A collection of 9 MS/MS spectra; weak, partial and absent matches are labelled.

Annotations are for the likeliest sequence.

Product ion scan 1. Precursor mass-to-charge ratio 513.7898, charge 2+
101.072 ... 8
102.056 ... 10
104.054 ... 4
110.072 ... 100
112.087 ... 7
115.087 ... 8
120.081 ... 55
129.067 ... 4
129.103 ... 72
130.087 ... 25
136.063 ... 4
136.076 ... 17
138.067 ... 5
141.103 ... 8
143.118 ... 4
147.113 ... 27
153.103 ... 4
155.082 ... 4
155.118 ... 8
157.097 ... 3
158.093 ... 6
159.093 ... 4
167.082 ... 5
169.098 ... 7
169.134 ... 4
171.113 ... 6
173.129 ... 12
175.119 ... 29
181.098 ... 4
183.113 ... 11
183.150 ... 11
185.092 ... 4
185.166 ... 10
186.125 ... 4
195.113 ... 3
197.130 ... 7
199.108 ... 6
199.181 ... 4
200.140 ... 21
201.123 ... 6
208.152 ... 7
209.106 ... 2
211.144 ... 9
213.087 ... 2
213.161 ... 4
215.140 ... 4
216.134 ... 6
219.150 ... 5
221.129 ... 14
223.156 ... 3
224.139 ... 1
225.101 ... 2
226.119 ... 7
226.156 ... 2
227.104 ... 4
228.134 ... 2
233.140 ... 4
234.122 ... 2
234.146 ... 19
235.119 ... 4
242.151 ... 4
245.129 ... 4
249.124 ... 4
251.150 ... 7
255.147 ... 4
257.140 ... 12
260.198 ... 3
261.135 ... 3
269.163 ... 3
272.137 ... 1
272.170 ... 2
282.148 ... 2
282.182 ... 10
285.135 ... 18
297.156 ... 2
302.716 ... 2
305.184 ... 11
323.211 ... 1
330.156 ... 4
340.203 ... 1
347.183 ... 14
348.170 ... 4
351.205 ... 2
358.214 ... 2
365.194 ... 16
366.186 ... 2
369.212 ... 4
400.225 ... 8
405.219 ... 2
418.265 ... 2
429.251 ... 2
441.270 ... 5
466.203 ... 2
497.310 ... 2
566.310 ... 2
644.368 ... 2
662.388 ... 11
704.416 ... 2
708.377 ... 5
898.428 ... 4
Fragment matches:
m/z 110.072: imm H
m/z 120.081: imm F
m/z 129.103: y1-H2O
m/z 130.087: y1-NH3
m/z 147.113: y1
m/z 200.140: a2
m/z 201.123: y4-NH3++
m/z 216.134: y2-H2O
m/z 228.134: b2
m/z 234.146: y2
m/z 282.182: int PLA
m/z 305.184: y3
m/z 347.183: b3-H2O
m/z 348.170: b3-NH3
m/z 358.214: int FPL
m/z 365.194: b3
m/z 369.212: int PLAS
m/z 400.225: y7++
m/z 418.265: y4
m/z 429.251: int FPLA
m/z 497.310: y5-H2O
m/z 644.368: y6-H2O
m/z 662.388: y6
ID: NLHFPLASK (very strong)
Monoisotopic mass: 1025.5658 Da; Bonds covered: 6 of 8; Order taken from the database: N1-L2, F4-P5

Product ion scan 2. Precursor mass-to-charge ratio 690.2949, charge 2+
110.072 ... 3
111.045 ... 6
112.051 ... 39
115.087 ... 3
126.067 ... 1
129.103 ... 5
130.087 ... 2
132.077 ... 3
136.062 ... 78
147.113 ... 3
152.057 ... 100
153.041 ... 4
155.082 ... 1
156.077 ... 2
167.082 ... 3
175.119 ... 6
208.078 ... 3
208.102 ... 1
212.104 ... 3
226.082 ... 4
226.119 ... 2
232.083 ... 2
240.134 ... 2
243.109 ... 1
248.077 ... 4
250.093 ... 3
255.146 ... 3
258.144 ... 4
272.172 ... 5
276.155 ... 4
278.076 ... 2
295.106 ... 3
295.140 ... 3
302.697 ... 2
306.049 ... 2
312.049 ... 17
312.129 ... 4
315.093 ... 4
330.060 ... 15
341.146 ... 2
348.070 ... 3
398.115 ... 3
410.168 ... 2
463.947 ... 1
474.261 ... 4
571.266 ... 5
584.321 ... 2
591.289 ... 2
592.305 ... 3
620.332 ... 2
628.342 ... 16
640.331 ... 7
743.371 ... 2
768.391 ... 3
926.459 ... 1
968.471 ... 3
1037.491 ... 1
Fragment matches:
m/z 129.103: y1-H2O
m/z 130.087: y1-NH3
m/z 147.113: y1
m/z 258.144: y2-H2O
m/z 276.155: y2
m/z 474.261: y4
m/z 640.331: y6-H3PO4
m/z 768.391: y8-H3PO4
m/z 926.459: y10-H3PO4
ID: SGPNGTGAPS(+79.97)PTEK (strong)
Monoisotopic mass: 1378.5766 Da; Bonds covered: 3 of 13; Order taken from the database: S1-S10, P11-T12

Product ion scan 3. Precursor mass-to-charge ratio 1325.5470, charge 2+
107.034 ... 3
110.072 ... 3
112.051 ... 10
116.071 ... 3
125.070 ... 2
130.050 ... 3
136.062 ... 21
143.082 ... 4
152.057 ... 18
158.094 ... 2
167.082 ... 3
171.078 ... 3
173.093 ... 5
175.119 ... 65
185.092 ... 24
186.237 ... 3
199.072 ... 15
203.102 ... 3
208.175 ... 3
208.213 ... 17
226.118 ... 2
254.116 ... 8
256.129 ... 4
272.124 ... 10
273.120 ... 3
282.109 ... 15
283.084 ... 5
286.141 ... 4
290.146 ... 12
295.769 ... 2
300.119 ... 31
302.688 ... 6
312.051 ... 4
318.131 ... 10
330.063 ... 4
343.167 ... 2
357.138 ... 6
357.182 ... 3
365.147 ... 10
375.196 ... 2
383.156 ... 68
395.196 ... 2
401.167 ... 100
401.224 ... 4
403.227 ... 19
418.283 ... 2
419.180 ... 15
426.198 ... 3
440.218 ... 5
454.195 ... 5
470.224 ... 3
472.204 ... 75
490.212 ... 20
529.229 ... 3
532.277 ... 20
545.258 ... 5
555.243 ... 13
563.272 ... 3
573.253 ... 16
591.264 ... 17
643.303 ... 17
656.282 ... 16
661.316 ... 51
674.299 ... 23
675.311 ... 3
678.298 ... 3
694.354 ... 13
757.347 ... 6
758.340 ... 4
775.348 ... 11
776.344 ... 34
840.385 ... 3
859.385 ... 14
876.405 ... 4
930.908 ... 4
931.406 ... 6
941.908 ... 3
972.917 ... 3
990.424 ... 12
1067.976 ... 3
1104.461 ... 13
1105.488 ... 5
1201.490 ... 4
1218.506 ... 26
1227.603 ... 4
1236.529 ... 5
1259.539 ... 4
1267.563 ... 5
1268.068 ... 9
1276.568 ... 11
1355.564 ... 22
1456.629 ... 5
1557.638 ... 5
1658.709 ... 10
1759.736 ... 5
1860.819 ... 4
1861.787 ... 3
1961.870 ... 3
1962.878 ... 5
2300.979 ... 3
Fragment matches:
m/z 110.072: imm H
m/z 130.050: b1
m/z 158.094: y1-NH3
m/z 173.093: int TA
m/z 175.119: y1
m/z 185.092: int TT-H2O
m/z 199.072: b2-H2O
m/z 203.102: int TT
m/z 273.120: y2-NH3
m/z 290.146: y2
m/z 300.119: b3-H2O
m/z 318.131: b3
m/z 401.167: b4-H2O
m/z 403.227: y3
m/z 419.180: b4
m/z 472.204: b5-H2O
m/z 490.212: b5
m/z 532.277: y4
m/z 563.272: a6
m/z 573.253: b6-H2O
m/z 591.264: b6
m/z 643.303: y5-H2O
m/z 661.316: y5
m/z 674.299: b7-H2O
m/z 758.340: y6-H2O
m/z 775.348: b8-H2O
m/z 776.344: y6
m/z 859.385: y7-H3PO4
m/z 876.405: b9-H2O
m/z 930.908: y16-H3PO4++
m/z 931.406: y16-H3PO4++ 13C
m/z 990.424: y8-H3PO4
m/z 1104.461: y9-H3PO4
m/z 1218.506: y10-H3PO4
m/z 1276.568: parent-H3PO4++
m/z 1355.564: y11-H3PO4
m/z 1456.629: y12-H3PO4
m/z 1658.709: y14-H3PO4
m/z 1759.736: y15-H3PO4
m/z 1860.819: y16-H3PO4
m/z 1961.870: y17-H3PO4
m/z 1962.878: y17-H3PO4 13C
ID: (+42.01)-SSTTATTTTTTTHNNMT(+79.97)DEELDR (very strong)
Monoisotopic mass: 2649.0749 Da; Bonds covered: 11 of 22; Order taken from the database: S2-T3, T7-T17

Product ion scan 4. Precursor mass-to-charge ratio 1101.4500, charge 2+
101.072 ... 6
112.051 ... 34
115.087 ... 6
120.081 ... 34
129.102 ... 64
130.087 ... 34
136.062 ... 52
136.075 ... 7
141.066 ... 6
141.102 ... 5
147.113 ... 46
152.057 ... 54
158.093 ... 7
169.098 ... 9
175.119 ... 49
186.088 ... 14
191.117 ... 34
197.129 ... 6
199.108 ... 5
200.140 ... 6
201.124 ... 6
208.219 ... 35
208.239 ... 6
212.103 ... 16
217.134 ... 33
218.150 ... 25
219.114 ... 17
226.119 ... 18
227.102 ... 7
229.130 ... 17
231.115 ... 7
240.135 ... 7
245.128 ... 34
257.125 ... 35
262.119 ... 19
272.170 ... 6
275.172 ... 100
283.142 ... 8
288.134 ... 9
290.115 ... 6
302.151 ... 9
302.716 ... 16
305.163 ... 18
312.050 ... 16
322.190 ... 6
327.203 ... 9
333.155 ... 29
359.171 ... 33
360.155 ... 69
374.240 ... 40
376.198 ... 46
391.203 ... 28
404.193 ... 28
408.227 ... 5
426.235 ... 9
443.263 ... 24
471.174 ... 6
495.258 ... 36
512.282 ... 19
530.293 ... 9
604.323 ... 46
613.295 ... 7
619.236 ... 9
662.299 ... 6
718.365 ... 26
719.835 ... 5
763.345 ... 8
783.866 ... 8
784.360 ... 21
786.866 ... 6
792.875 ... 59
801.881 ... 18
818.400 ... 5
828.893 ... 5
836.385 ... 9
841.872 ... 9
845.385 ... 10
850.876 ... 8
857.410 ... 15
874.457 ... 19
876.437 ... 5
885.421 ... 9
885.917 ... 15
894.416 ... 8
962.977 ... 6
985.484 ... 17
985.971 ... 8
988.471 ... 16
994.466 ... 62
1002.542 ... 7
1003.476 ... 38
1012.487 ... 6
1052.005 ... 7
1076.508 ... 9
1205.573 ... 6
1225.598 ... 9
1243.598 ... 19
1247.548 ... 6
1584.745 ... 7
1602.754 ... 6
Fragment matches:
m/z 101.072: imm Q
m/z 120.081: imm F
m/z 129.102: y1-H2O
m/z 130.087: y1-NH3
m/z 147.113: y1
m/z 186.088: int GGA
m/z 191.117: a2
m/z 200.140: y2-H2O
m/z 201.124: y2-NH3
m/z 218.150: y2
m/z 219.114: b2
m/z 226.119: int GAP
m/z 262.119: int FGG
m/z 275.172: y3
m/z 283.142: int GGAP
m/z 305.163: a4
m/z 333.155: b4
m/z 360.155: int PFD
m/z 374.240: y4
m/z 376.198: a5
m/z 404.193: b5
m/z 443.263: y5-H3PO4
m/z 530.293: y6-H3PO4
m/z 763.345: b8
m/z 850.876: y16-H3PO4++
m/z 1002.542: y10-H3PO4
m/z 1247.548: b13-H3PO4
ID: AFGGAPFDGS(+79.97)DRSQTSS(+79.97)VGAK (weak) / AFGGAPFDGSDRS(+79.97)QTSS(+79.97)VGAK (very weak) / AFGGAPFDGS(+79.97)DRSQTS(+79.97)SVGAK (very weak) / AFGGAPFDGSDRSQT(+79.97)SS(+79.97)VGAK (very weak)

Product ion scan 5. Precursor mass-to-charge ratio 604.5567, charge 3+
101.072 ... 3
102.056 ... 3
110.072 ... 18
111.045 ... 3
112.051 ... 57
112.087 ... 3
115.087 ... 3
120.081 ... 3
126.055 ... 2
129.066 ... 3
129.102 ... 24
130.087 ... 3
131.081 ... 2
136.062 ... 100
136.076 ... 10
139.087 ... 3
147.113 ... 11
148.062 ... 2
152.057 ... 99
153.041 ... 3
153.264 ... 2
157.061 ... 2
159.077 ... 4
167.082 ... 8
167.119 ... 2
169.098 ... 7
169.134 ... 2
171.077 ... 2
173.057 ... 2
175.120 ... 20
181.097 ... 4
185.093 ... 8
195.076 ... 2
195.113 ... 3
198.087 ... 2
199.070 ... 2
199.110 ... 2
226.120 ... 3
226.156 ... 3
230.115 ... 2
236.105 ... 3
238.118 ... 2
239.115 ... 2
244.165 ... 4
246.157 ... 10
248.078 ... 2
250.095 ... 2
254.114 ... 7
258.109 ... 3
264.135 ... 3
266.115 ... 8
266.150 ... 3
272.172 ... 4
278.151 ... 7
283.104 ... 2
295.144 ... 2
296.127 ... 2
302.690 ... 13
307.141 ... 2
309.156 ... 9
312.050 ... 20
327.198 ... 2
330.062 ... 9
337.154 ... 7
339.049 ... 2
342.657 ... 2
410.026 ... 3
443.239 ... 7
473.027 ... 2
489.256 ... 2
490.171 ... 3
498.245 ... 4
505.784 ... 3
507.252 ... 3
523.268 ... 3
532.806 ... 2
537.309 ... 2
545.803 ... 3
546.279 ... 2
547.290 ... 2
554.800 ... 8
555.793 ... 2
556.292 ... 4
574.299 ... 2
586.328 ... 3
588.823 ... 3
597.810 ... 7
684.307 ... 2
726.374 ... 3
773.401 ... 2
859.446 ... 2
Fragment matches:
m/z 110.072: imm H
m/z 112.087: imm R-NH3
m/z 167.082: b2-H3PO4
m/z 175.120: y1
m/z 181.097: y3++
m/z 246.157: y2
m/z 254.114: b3-H3PO4
m/z 307.141: y5++
m/z 342.657: y6++
m/z 498.245: y4
m/z 684.307: y6
ID: S(+79.97)PSMDDSAAADADHDAR (moderate) / SPS(+79.97)MDDSAAADADHDAR (very weak)

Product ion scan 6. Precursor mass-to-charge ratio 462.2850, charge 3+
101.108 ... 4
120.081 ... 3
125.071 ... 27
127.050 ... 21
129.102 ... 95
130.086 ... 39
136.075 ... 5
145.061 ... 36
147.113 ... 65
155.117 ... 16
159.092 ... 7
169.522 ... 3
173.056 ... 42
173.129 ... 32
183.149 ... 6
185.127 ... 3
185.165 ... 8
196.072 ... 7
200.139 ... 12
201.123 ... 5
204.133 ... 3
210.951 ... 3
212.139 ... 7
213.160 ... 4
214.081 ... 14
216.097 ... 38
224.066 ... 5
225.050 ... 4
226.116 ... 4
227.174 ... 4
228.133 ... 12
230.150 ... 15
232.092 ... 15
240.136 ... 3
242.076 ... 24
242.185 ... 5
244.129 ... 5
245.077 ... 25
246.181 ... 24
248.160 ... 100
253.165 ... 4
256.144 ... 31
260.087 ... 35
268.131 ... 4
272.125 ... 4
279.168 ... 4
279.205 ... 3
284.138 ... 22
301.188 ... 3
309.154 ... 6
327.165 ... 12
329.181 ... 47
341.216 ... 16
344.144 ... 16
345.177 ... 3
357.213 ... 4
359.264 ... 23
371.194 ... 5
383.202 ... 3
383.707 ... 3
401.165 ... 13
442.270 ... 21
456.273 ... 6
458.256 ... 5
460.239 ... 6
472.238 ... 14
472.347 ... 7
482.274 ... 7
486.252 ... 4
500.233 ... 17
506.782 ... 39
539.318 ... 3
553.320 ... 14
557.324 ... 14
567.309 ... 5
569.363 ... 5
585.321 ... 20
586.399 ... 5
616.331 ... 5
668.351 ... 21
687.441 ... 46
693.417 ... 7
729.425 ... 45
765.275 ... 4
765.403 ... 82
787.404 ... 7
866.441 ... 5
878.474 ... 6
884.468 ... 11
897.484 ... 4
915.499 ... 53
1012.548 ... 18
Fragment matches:
m/z 101.108: imm K
m/z 129.102: y1-H2O
m/z 130.086: y1-NH3
m/z 147.113: y1
m/z 242.185: b2
m/z 246.181: y2
m/z 357.213: b3
m/z 359.264: y3
m/z 456.273: parent-H2O+++
m/z 472.347: y4
m/z 486.252: b4
m/z 557.324: a5
m/z 567.309: b5-H2O
m/z 569.363: y5-NH3
m/z 585.321: b5
m/z 586.399: y5
m/z 687.441: y6
ID: IKDEVITNILVK (very strong)
Monoisotopic mass: 1383.8337 Da; Bonds covered: 10 of 11; Order taken from the database: I1-K2

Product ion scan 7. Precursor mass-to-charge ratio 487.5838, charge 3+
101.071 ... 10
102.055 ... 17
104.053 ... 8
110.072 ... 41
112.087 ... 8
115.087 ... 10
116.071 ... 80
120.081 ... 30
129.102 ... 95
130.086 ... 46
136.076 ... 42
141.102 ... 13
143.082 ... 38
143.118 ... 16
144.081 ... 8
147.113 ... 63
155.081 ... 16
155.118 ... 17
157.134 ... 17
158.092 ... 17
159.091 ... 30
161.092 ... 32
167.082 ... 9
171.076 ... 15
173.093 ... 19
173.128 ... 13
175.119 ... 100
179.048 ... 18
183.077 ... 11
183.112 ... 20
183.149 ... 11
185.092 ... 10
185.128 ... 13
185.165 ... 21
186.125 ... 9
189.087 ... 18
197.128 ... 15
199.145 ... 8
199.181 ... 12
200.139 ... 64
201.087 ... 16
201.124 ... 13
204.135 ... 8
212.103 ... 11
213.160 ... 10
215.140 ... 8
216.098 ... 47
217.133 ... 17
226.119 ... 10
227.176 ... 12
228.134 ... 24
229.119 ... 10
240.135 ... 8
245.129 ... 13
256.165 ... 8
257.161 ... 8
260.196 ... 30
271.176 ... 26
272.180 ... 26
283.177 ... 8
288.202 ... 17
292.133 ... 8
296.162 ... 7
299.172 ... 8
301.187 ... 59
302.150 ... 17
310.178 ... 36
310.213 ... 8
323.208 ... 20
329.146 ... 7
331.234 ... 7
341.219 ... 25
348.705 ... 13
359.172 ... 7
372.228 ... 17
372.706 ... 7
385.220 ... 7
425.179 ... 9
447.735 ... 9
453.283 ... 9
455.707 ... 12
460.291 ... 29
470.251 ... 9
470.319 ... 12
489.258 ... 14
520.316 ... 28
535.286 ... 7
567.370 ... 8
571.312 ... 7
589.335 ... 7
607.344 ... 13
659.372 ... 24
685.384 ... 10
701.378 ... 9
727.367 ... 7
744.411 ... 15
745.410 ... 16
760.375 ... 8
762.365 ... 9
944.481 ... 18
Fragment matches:
m/z 102.055: imm E
m/z 110.072: imm H
m/z 129.102: y1-H2O
m/z 130.086: y1-NH3
m/z 136.076: imm Y
m/z 147.113: y1
m/z 161.092: a2
m/z 171.076: b2-H2O
m/z 189.087: b2
m/z 299.172: int NIA
m/z 310.178: y2
m/z 372.706: y6++
m/z 425.179: int AEHS
m/z 520.316: y4
m/z 589.335: y5-H2O
m/z 607.344: y5
m/z 727.367: y6-NH3
m/z 744.411: y6
m/z 944.481: y8
ID: STTNIAEHSPIYK (very strong)
Monoisotopic mass: 1459.7307 Da; Bonds covered: 7 of 12; Order taken from the database: S1-T2, T3-I5, A6-E7, P10-I11

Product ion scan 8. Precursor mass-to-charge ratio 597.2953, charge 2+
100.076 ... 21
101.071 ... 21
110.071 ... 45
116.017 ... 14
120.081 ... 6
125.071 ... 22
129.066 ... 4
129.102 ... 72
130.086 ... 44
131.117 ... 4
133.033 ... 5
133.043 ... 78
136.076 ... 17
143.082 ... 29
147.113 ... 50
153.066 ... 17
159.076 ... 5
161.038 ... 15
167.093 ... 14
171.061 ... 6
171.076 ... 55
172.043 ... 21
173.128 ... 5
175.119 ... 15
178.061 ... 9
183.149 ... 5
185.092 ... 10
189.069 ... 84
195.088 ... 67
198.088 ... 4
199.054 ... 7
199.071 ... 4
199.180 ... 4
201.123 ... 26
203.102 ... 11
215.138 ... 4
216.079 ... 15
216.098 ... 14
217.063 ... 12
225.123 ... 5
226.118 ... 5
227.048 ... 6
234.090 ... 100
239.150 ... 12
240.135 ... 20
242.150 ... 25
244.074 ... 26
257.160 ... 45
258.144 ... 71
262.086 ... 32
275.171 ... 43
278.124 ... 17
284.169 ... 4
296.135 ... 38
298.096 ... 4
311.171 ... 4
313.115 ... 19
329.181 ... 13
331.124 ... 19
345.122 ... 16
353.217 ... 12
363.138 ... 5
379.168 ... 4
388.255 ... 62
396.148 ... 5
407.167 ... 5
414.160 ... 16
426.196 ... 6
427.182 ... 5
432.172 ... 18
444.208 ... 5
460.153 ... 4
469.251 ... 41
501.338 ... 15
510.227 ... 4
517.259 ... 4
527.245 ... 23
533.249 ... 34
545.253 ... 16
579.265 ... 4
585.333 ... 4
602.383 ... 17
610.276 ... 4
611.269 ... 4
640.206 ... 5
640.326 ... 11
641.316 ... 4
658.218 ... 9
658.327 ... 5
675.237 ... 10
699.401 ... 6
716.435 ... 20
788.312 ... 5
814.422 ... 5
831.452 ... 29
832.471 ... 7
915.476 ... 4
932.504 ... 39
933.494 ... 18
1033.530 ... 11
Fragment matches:
m/z 101.071: imm Q
m/z 129.102: y1-H2O
m/z 130.086: y1-NH3
m/z 133.043: a1
m/z 147.113: y1
m/z 234.090: a2
m/z 244.074: b2-H2O
m/z 257.160: y2-H2O
m/z 258.144: y2-NH3
m/z 262.086: b2
m/z 275.171: y2
m/z 311.171: int NTL-H2O
m/z 313.115: int TDN-H2O
m/z 329.181: int NTL
m/z 331.124: int TDN
m/z 345.122: b3-H2O
m/z 363.138: b3
m/z 388.255: y3
m/z 432.172: int TTDN
m/z 444.208: int DNTL
m/z 460.153: b4-H2O
m/z 501.338: y4
m/z 602.383: y5
m/z 675.237: b6-H2O
m/z 699.401: y6-NH3
m/z 716.435: y6
m/z 788.312: b7-H2O
m/z 814.422: y7-NH3
m/z 831.452: y7
m/z 915.476: y8-NH3
m/z 932.504: y8
ID: C(+57.02)TTDNTLLQK (very strong)
Monoisotopic mass: 1192.5758 Da; Bonds covered: 8 of 9; Order taken from the database: C1-T2

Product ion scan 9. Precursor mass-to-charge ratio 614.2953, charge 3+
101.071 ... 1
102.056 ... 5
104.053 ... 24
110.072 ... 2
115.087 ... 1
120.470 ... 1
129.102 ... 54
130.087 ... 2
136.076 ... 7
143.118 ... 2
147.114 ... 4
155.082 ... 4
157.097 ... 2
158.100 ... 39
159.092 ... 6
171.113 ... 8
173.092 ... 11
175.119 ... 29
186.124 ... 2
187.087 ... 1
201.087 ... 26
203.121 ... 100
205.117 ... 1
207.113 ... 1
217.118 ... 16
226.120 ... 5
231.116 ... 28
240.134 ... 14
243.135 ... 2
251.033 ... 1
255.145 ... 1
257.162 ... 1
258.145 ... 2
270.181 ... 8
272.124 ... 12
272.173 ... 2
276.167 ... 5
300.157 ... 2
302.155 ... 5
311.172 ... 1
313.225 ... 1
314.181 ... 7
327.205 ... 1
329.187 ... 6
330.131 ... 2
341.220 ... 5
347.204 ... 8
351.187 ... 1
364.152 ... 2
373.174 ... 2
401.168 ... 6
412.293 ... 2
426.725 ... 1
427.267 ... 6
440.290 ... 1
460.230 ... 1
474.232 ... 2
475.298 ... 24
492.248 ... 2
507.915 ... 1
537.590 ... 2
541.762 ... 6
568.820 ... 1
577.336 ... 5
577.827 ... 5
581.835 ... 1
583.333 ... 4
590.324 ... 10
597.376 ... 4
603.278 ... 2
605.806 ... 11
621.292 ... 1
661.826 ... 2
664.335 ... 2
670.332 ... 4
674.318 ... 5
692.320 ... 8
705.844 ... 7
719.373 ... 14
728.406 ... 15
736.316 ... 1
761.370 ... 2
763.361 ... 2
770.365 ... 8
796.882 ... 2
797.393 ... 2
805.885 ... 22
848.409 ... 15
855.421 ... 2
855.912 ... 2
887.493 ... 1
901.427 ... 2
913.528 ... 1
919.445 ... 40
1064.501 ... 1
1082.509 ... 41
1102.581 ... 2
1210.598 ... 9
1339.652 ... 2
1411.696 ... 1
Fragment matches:
m/z 102.056: imm E
m/z 104.053: imm M
m/z 136.076: imm Y
m/z 143.118: int VA-CO
m/z 155.082: int AT-H2O
m/z 171.113: int VA
m/z 173.092: int AT
m/z 175.119: y1
m/z 201.087: int AE
m/z 203.121: a2
m/z 231.116: b2
m/z 240.134: int EK-H2O
m/z 258.145: int EK
m/z 272.124: int AEA
m/z 276.167: y2
m/z 300.157: int VAE
m/z 302.155: b3
m/z 330.131: int EAE
m/z 347.204: y3
m/z 351.187: y6-H2O++
m/z 364.152: int YAE
m/z 373.174: int EDK
m/z 401.168: int AEAE
m/z 460.230: y8++
m/z 475.298: y4
m/z 492.248: int AEKY
m/z 537.590: y14+++
m/z 541.762: y9++
m/z 590.324: y5
m/z 605.806: y10++
m/z 670.332: y11++
m/z 705.844: y12++
m/z 719.373: y6
m/z 761.370: y13-H2O++
m/z 770.365: y13++
m/z 796.882: y14-H2O++
m/z 805.885: y14++
m/z 848.409: y7
m/z 855.421: y15++
m/z 901.427: y8-H2O
m/z 919.445: y8
m/z 1064.501: y9-H2O
m/z 1082.509: y9
m/z 1210.598: y10
m/z 1339.652: y11
ID: MVAEAEKYAEEDKATR (very strong)
Monoisotopic mass: 1839.8673 Da; Bonds covered: 15 of 15; Order taken from the database: none

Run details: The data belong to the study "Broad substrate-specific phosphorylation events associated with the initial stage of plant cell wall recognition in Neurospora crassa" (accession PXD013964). Sample source (organism): Neurospora crassa. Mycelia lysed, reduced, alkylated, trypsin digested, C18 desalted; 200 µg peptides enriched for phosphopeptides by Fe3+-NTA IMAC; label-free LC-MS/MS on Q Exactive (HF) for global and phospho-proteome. Peptides were generated by digestion with trypsin.